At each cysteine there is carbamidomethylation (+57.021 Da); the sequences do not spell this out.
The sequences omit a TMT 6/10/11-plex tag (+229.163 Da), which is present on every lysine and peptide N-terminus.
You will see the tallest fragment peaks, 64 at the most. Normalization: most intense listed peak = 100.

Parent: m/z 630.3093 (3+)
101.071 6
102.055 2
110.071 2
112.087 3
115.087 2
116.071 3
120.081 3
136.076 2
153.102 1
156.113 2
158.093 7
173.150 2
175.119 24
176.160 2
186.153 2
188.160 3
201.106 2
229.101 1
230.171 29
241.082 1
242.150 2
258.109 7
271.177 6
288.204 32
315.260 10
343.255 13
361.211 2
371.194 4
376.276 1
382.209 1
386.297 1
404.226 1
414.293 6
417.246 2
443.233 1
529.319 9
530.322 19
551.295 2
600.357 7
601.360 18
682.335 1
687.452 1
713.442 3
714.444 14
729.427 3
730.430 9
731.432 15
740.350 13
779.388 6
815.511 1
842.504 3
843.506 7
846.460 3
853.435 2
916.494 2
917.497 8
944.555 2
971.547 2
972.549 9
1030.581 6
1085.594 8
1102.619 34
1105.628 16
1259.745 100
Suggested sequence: MYTDIQEPMFSAAR
Assignment confidence: 90%
Modifications: only the fixed ones
Calculated mass: 1887.9062 Da
Error: -0.1 ppm
Intensity explained: 20%
Bond coverage: 8 of 13
Protein: Ubiquilin-4 (UBQLN4, Q9NRR5)
Residues: 285-298
Precursor neutral mass: 1887.906 Da
Order not shown by the fragments: Y2-D4, Q6-E7, S11-A13
Fragment annotation:
230.171  intact tag
175.119  y1
740.350  b4
158.093  y1-NH3
101.071  imm(Q)
779.388  y7
112.087  imm(R-NH3)
120.081  imm(F)
102.055  imm(E)
551.295  y5
361.211  b1
853.435  b5
136.076  imm(Y)
682.335  y6
404.226  y4

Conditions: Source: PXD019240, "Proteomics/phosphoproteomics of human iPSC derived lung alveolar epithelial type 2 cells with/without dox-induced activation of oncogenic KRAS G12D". Organism: Homo sapiens. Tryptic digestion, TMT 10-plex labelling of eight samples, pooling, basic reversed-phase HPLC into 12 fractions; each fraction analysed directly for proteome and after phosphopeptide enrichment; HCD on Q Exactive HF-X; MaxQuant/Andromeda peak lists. Sample details: strain: iPSC line with NKX2-1 GFP and SFTPC tdTomato reporters; material: iPSC-derived alveolar epithelial type 2 cells; genotype: doxycycline-inducible KRAS G12D in AAVS1; extract: whole proteome; tmt mix: doxycycline vs vehicle. Digest: trypsin. What were the spectra measured on? Q Exactive HF-X. Multiply charged fragments may be listed at their singly charged m/z, since the data were charge-deconvoluted.